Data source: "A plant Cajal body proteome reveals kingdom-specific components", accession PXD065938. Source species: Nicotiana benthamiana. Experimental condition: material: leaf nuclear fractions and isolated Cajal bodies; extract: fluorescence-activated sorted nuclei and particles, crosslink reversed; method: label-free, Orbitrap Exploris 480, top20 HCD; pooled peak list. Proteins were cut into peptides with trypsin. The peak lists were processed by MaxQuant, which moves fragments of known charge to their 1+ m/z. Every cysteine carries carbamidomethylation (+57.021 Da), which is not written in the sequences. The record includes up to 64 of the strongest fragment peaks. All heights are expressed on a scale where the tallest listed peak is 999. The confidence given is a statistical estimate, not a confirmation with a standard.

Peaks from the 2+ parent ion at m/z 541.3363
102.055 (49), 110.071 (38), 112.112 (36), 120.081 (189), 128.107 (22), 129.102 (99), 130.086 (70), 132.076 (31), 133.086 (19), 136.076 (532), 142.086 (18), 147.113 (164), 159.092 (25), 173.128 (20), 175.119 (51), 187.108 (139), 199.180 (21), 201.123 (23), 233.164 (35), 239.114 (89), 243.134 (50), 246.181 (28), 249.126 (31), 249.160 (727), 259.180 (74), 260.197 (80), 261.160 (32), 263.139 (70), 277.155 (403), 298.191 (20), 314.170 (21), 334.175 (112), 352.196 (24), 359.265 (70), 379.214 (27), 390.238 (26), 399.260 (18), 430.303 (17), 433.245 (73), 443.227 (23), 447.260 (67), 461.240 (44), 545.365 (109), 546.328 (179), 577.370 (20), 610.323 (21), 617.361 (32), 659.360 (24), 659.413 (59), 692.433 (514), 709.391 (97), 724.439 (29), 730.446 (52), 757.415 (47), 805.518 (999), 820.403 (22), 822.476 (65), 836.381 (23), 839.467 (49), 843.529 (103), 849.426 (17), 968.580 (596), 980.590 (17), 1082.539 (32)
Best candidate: LYLYGLVLK (secure, 99%)
Formula: C55H88N10O12 | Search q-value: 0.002 | Cleavage: one end was not made by the enzyme | Order not shown by the fragments: Y4-G5
Ion assignments: y1-H2O (129.102), y1-NH3 (130.086), immonium Y (136.076), y1 (147.113), a2 (249.160), y2 (260.197), b2 (277.155), LYG internal (334.175), y3 (359.265), b3 (390.238), YGLV internal (433.245), LYGL internal (447.260), b5 (610.323), y6 (692.433), y7 (805.518), b7 (822.476), y8 (968.580)